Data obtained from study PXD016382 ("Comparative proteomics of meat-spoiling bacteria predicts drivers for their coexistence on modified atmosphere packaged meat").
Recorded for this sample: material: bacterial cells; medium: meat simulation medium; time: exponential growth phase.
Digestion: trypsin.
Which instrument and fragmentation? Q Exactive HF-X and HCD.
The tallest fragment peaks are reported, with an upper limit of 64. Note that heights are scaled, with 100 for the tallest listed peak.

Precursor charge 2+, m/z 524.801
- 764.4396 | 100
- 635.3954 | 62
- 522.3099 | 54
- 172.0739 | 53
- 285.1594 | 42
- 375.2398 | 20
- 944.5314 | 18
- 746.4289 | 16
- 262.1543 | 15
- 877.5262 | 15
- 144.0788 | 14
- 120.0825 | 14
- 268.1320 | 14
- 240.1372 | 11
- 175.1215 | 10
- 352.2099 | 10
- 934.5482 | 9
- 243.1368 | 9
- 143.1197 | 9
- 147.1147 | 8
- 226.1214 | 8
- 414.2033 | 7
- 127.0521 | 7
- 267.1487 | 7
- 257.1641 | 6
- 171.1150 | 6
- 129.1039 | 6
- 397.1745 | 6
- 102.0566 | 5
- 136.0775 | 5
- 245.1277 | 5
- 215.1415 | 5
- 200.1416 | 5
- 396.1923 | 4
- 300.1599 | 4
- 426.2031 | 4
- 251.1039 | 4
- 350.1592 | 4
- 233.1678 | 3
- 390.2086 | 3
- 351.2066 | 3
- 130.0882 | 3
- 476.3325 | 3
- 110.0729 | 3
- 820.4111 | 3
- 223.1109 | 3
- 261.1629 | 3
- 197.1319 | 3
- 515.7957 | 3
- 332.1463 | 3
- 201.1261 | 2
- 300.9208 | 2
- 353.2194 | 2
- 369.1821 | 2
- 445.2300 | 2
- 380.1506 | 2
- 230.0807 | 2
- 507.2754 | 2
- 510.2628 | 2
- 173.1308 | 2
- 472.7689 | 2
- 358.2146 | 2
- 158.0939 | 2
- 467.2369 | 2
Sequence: NGLELFISR
How sure: high, 99%
Lower-ranked matches: n/a
Mods: none
Chemical formula: C47H77N13O14
Monoisotopic mass: 1047.5713 Da
Share of listed intensity explained: 80%
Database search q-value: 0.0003
Precursor neutral mass: 1047.587 Da
Matched peaks: 764.4396 = y6; 635.3954 = y5; 522.3099 = y4; 172.0739 = b2; 285.1594 = b3; 375.2398 = y3; 746.4289 = y6-18; 262.1543 = y2; 877.5262 = y7; 144.0788 = a2; 120.0825 = F immonium; 268.1320 = b3-17; 175.1215 = y1; 934.5482 = y8; 243.1368 = internal LE; 143.1197 = internal GL-28; 414.2033 = b4; 267.1487 = b3-18; 257.1641 = a3; 171.1150 = internal GL; 397.1745 = b4-17; 102.0566 = E immonium; 245.1277 = y2-17; 215.1415 = internal LE-28; 396.1923 = b4-18; 300.1599 = internal GLE; 233.1678 = internal LF-28; 390.2086 = internal ELF; 261.1629 = internal LF; 515.7957 = parent-18(2+); 201.1261 = internal IS; 510.2628 = b5-17; 173.1308 = internal IS-28; 358.2146 = y3-17; 158.0939 = y1-17